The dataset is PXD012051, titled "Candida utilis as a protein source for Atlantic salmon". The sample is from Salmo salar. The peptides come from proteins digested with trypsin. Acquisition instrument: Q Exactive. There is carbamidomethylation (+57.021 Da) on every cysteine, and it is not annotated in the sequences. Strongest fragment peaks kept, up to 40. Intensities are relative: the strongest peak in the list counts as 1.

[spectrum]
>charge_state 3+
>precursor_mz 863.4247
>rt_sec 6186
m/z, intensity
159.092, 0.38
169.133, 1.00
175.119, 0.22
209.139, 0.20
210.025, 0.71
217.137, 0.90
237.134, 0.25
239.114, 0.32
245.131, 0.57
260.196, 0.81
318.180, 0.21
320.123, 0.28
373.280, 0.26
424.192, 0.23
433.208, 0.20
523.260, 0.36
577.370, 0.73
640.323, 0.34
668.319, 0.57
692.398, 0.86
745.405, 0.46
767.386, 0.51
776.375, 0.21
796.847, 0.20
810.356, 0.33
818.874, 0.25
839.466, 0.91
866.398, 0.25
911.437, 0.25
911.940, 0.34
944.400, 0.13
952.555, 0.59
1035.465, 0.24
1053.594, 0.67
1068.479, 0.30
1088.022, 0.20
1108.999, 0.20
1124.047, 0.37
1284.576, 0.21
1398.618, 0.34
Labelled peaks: 260.196 y2+, 373.280 y3+, 577.370 y5+, 692.398 y6+, 839.466 y7+, 952.555 y8+, 1053.594 y9+, 911.437 y15++, 245.131 b2+, 668.319 b6+, 767.386 b7+, 1068.479 b9+, 1284.576 b11+, 1398.618 b12+, 818.874 b14++, 810.356 b14-NH3++, 866.398 b15-H2O++, 217.137 a2+, 640.323 a6+, 209.139 internal HV-CO, 237.134 internal HV, 239.114 internal TH, 318.180 internal GFL, 320.123 internal FN(deam)G, 424.192 internal ANTH, 433.208 internal IFN(deam)G, 159.092 imm. W, 911.940 y15++ iso1
Potential peptides:
1) LMANTHVWDSENHTIFN(deam)GFLLK (confidence 99%)
Modified residues: deamidation on N17
Molecular formula: C118H174N30O34S
Monoisotopic mass: 2587.2529 Da
Precursor mass error: -0.3 ppm
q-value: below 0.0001
Precursor neutral mass: 2587.252 Da
Order not fixed by the main ion series: L1-M2, A3-H6, W8-D9, S10-E11, G18-F19, L21-K22